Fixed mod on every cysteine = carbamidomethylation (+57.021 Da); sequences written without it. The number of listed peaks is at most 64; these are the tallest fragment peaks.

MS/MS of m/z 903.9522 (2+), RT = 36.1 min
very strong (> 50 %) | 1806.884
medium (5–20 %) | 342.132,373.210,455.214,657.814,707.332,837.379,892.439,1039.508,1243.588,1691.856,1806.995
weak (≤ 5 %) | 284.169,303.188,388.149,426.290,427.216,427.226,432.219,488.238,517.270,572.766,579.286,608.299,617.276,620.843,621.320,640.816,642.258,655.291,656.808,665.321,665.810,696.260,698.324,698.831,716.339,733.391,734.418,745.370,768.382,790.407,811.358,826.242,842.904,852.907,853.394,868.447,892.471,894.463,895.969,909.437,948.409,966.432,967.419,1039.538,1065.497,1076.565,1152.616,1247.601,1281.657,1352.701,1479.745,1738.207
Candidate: DPEIAELFFKEDPEK
Confidence in the match: very high
Mods: none
Theoretical neutral mass: 1805.8723 Da
Explained intensity: 58%
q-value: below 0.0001
Stretches of unproven order: P2-E3, P13-K15
Ion assignments: 342.132 is b3, 373.210 is y3, 455.214 is b4, 488.238 is y4, 617.276 is y5, 655.291 is b6, 733.391 is y12 2+, 745.370 is y6, 768.382 is b7, 892.439 is y7, 1039.508 is y8, 1152.616 is y9, 1281.657 is y10, 1691.856 is y14, 1806.884 is parent

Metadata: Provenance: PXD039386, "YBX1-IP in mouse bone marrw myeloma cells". In terms of species, the sample is from Mus musculus. Sample details: material: bone marrow myeloma cells; treatment: immunoprecipitation with anti-YBX1 antibody; extract: YBX1 immunoprecipitate, in-gel trypsin digest. Proteolytic enzyme: trypsin. The instrument in this experiment was Q Exactive HF; ions were fragmented by CID.